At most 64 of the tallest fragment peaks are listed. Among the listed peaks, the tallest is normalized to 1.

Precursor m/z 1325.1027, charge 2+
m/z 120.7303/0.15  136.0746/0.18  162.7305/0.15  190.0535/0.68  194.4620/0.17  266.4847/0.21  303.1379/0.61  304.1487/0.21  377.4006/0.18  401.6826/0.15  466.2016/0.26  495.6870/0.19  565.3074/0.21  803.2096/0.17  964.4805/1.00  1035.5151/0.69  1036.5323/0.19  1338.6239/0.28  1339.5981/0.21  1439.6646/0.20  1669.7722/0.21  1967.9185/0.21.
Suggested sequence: [Acetyl]-M[Oxidation]IYTDPTTGATTSTDAPSTNYLNR 0.90
Mods: acetylation on the N-terminus and oxidation on M1
Calculated mass: 2648.1912 Da
Explained intensity: 66%
Cleavages seen: 9 of 23
Precursor neutral mass: 2648.191 Da
Interpreted peaks: 136.07 Imm-Y, 190.05 b1, 303.14 b2, 466.20 b3, 565.31 y4, 964.48 y8, 1035.52 y9, 1338.62 y12, 1439.66 y13, 1967.92 y19

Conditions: Protease: trypsin. MS2 spectra: HCD, acquired on Q Exactive.